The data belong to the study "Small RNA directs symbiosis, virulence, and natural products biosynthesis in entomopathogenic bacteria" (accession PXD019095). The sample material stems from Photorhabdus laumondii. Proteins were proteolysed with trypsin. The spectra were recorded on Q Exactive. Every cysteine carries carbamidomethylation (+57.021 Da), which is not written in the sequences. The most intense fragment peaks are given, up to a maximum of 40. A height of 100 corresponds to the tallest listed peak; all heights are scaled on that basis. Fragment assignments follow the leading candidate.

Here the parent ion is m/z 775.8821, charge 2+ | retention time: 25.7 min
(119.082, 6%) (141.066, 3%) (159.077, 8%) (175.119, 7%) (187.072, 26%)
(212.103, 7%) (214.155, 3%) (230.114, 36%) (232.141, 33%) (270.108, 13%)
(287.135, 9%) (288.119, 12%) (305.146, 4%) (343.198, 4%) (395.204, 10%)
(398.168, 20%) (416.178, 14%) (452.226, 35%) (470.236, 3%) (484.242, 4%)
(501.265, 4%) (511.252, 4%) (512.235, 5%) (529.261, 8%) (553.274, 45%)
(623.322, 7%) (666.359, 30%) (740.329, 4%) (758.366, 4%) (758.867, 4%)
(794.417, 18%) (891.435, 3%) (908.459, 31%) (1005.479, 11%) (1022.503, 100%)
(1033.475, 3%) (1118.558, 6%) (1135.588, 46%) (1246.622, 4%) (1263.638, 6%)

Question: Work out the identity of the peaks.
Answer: 175.119 [y1 +R]; 232.141 [y2 +G]; 395.204 [y3 +Y]; 452.226 [y4 +G]; 553.274 [y5 +T]; 666.359 [y6 +L]; 794.417 [y7 +Q]; 908.459 [y8 +N]; 1022.503 [y9 +N]; 1135.588 [y10 +I]; 1263.638 [y11 +Q]; 187.072 [b2 +GE]; 288.119 [b3 +T]; 416.178 [b4 +Q]; 529.261 [b5 +I]; 891.435 [y8-NH3]; 1005.479 [y9-NH3]; 1118.558 [y10-NH3]; 1246.622 [y11-NH3]; 623.322 [y11-H2O(2+)]; 270.108 [b3-H2O]; 398.168 [b4-H2O]; 511.252 [b5-H2O]; 512.235 [b5-NH3]; 740.329 [b7-NH3]; 159.077 [a2]; 501.265 [a5]; 212.103 [int. TQ-H2O]; 230.114 [int. TQ]; 343.198 [int. TQI]; 470.236 [int. QINN]

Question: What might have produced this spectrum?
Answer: GETQINNQLTGYGR
Estimated confidence: secure

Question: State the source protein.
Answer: Porin (GPY51_00340, A0A6L9JDS0), residues 72 to 85.

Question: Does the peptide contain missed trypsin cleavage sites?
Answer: No site was missed.

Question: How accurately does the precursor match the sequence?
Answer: Since the calculated m/z is 775.8815, the error works out to +0.7 ppm.